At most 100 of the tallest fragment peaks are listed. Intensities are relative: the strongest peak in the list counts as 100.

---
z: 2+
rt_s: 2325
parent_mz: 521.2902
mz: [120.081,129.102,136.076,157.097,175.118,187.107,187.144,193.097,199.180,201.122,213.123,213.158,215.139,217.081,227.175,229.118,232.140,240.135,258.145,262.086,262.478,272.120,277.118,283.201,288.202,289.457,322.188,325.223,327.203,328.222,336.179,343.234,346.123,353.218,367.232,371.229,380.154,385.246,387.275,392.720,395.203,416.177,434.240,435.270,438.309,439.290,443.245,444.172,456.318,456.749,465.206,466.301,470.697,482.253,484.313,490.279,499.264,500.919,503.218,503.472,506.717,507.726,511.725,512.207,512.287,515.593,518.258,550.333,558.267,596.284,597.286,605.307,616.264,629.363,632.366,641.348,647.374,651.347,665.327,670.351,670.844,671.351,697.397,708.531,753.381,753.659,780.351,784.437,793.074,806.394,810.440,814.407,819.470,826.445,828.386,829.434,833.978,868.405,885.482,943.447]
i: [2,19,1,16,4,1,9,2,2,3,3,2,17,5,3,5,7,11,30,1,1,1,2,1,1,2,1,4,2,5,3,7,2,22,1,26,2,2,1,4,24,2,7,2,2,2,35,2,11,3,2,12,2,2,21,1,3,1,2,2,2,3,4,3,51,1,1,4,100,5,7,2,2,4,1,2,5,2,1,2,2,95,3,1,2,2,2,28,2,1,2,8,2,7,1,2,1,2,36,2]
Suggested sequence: GVTLLYYGR, confident
Modified residues: none
Elemental formula: C49H76N12O13
Monoisotopic mass: 1040.5655 Da
Precursor error: +0.4 ppm
Intensity explained: 80%
Bond coverage: 7 of 8
Precursor neutral mass: 1040.566 Da
Residues the ladder does not order: G1-V2
Ions assigned:
129.102 → a2
136.076 → imm Y
157.097 → b2
175.118 → y1
187.144 → int(TL-CO)
199.180 → int(LL-CO)
201.122 → int(VT)
215.139 → int(TL)
227.175 → int(LL)
232.140 → y2
240.135 → b3-H2O
258.145 → b3
328.222 → int(TLL)
336.179 → y5²⁺
343.234 → a4
353.218 → b4-H2O
371.229 → b4
392.720 → y6²⁺
395.203 → y3
434.240 → y7-H2O²⁺
443.245 → y7²⁺
456.318 → a5
466.301 → b5-H2O
484.313 → b5
512.287 → parent-H2O²⁺
558.267 → y4
629.363 → b6-H2O
647.374 → b6
671.351 → y5
784.437 → y6
810.440 → b7
885.482 → y7

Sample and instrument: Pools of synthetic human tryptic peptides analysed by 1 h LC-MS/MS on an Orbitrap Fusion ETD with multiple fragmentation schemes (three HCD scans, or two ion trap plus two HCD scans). Recorded for this sample: run type: standard. For these spectra the fragmentation method was HCD. The sample consists of synthetic peptides.